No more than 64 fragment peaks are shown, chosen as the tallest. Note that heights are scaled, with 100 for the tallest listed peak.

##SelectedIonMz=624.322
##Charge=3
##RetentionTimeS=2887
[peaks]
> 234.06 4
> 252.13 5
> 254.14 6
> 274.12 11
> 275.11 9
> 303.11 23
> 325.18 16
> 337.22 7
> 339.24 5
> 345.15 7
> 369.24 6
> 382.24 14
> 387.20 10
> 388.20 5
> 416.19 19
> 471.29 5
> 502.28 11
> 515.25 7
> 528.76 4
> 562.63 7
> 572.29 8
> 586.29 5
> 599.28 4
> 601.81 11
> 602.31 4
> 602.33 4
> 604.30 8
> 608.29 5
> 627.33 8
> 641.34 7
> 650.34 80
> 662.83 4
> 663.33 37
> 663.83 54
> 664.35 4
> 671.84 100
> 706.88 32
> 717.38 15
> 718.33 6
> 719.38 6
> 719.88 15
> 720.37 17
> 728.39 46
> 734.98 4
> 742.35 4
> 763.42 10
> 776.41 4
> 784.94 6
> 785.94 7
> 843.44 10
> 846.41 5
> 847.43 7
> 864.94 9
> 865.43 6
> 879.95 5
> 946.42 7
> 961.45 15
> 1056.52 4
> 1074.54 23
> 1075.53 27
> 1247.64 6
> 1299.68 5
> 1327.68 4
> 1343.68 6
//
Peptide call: not identified
Measured neutral mass: 1869.944 Da

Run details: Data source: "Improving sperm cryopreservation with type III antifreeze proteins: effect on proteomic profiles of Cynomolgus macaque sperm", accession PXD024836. Sample conditions: organism: Macaca fascicularis; material: sperm. Digestion was done with trypsin. Measured on timsTOF Pro.